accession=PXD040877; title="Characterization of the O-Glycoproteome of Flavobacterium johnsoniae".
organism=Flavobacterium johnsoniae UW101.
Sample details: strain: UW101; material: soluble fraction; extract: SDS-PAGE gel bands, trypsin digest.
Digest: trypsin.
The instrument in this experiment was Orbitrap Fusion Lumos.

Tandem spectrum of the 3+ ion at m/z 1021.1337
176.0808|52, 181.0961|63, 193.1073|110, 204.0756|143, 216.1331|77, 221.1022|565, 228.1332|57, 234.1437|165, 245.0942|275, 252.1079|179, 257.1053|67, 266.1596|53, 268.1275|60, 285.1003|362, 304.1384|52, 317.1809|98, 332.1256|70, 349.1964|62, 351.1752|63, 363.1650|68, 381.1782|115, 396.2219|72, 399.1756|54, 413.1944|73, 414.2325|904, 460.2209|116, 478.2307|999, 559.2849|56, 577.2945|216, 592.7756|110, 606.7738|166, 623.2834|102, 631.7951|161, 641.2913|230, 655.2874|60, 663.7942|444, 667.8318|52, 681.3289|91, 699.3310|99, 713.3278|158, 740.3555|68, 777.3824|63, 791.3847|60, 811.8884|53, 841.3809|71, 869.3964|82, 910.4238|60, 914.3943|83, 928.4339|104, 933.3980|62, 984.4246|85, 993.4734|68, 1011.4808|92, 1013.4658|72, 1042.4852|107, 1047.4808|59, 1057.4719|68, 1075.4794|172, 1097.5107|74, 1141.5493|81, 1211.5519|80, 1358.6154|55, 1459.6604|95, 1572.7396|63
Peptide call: M[Oxidation]HKEEGLSFHNVITFNLDEYYPM[Oxidation]SK
ID confidence: confident
Other possibilities: none
PTMs: oxidation on M1 and oxidation on M23 | Precursor mass error: -6.7 ppm | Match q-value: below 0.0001 | Protein: Glucosamine-6-phosphate deaminase (nagB, A5FB65) | Protein's organism: Flavobacterium johnsoniae
Peak labels: 234.14: y2 | 381.18: y3 | 478.23: y4 | 641.29: y5 | 933.40: y7 | 285.10: b2 | 413.19: b3 | 841.38: b7 | 1075.48: b9 | 606.77: b10++ | 663.79: b11++ | 713.33: b12++ | 216.13: y2-H2O | 317.18: y3-CH4SO | 363.17: y3-H2O | 414.23: y4-CH4SO | 460.22: y4-H2O | 577.29: y5-CH4SO | 623.28: y5-H2O | 740.36: y6-CH4SO | 869.40: y7-CH4SO | 984.42: y8-CH4SO | 1097.51: y9-CH4SO | 1211.55: y10-CH4SO | 1358.62: y11-CH4SO | 1459.66: y12-CH4SO | 1572.74: y13-CH4SO | 221.10: b2-CH4SO | 349.20: b3-CH4SO | 777.38: b7-CH4SO | 1011.48: b9-CH4SO | 1057.47: b9-H2O | 655.29: b11-NH3++ | 811.89: b14-NH3++ | 257.11: a2 | 1047.48: a9 | 228.13: internal NL | 245.09: internal PM[Oxidation] | 252.11: internal HN | 266.16: internal HK | 332.13: internal PM[Oxidation]S | 351.18: internal HNV | 399.18: internal FHN